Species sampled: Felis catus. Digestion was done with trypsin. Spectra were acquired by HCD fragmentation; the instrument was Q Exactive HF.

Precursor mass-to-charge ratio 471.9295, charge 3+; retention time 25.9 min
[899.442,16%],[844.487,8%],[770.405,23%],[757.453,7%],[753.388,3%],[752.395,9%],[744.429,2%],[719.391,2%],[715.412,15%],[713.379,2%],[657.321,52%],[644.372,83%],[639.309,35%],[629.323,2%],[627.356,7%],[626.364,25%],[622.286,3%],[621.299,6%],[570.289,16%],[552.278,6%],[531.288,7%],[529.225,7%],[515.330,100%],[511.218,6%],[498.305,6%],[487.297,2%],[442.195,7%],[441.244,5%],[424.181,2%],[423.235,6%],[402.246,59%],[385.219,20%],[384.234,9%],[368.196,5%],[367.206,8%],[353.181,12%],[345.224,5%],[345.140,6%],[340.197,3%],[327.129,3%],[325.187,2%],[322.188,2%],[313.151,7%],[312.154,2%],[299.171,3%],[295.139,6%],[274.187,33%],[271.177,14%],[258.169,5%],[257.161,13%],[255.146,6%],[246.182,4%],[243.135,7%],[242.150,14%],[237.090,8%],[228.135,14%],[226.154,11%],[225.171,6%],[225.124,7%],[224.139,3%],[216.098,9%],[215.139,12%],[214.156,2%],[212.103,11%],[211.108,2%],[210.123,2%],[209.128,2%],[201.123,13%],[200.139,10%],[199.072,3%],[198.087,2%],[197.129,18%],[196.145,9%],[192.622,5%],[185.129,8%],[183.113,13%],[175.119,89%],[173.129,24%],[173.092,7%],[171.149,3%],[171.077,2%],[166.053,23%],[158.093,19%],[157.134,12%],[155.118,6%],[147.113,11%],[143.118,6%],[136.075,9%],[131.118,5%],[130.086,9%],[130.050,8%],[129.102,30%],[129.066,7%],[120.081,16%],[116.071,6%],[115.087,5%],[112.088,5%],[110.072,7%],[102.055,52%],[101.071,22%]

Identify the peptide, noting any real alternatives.
KPNTESLELQVR
Confidence: 99%

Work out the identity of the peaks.
Q immonium = 101.07, E immonium = 102.06, R-17 immonium = 112.09, y1-17 = 158.09, internal SL-28 = 173.13, y1 = 175.12, internal SL-18 = 183.11, internal NT-18 = 198.09, internal QV-28 = 200.14, internal SL = 201.12, b2-17 = 209.13, internal PN = 212.10, internal LQ-28 = 214.16, internal LE-28 = 215.14, internal NT = 216.10, internal LE-18 = 225.12, b2 = 226.15, internal QV = 228.14, internal LQ = 242.15, internal LE = 243.14, y2-17 = 257.16, y4^2 = 258.17, y2 = 274.19, internal PNT-18 = 295.14, internal PNT = 313.15, b3-18 = 322.19, internal NTE-18 = 327.13, b3 = 340.20, internal NTE = 345.14, y3-18 = 384.23, y3-17 = 385.22, y3 = 402.25, b4-18 = 423.24, b4 = 441.24, internal PNTE = 442.20, y4-17 = 498.31, y4 = 515.33, internal PNTES = 529.23, b5-18 = 552.28, b5 = 570.29, y5-18 = 626.36, a6 = 629.32, b6-18 = 639.31, y5 = 644.37, b6 = 657.32, b7-18 = 752.40, y6 = 757.45, b7 = 770.41, y7 = 844.49, b8 = 899.44

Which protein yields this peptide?
Extended synaptotagmin 1 (ESYT1, A0ABI7ZPZ3), residues 855 to 866.

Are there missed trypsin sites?
Zero.